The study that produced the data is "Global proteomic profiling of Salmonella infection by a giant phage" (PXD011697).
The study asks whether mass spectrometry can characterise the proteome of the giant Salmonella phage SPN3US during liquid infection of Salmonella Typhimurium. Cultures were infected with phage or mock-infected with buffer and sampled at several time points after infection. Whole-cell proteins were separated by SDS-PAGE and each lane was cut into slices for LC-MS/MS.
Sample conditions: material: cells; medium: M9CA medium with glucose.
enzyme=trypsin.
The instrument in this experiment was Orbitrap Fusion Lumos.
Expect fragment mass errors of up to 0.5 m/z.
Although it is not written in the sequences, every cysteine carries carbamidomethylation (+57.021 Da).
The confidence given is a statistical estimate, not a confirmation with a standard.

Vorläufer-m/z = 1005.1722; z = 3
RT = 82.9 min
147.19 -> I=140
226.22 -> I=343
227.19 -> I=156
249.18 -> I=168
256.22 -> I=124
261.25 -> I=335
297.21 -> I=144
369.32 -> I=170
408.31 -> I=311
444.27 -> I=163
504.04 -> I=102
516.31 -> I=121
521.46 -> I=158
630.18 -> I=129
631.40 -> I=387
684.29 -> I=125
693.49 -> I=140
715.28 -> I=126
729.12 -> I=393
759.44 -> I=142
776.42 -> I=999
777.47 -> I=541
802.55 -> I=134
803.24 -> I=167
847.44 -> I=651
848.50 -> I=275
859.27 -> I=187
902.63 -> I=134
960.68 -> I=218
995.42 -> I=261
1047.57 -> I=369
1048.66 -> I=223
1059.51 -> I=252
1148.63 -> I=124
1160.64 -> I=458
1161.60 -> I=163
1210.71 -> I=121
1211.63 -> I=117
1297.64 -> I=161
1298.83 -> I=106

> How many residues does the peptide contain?
Its length is 27 residues.

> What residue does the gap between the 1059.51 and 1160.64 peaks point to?
Taking the difference yields 101.13, in agreement with threonine (T), residue mass 101.05.

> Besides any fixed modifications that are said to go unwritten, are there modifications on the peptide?
Yes, the peptide is modified: oxidation on M1 and oxidation on M14.

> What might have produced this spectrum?
M(+15.99)TLLRPESDTPQAM(+15.99)LSYSLAPSALFNK - 0.99

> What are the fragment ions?
y7 = 776.42, y8 = 847.44, y7 isotope = 777.47, b10 = 1160.64, b13^2 = 729.12, b5 = 631.40, y10 = 1047.57, y2 = 261.25, y3 = 408.31, y8 isotope = 848.50, b9 = 1059.51, y10 isotope = 1048.66, y9 = 960.68, b15^2 = 859.27, b2 = 249.18, b10 isotope = 1161.60, y12 = 1297.64, y4 = 521.46, y7-17 = 759.44, y1 = 147.19, b12^2 = 693.49, b16^2 = 902.63, b14^2 = 802.55, y11 = 1210.71, y12 isotope = 1298.83

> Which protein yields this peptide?
Uncharacterized protein (SPN3US_0099, G5DEJ2), residues 171 to 197.

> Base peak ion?
m/z 776.42 is assigned as y7, that is, the last 7 residues (PSALFNK), charge 1+.

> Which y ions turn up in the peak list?
y1, y2, y3, y4, y7, y8, y9, y10, y11 and y12.

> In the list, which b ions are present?
b2, b5, b9, b10, b12, b13, b14, b15 and b16.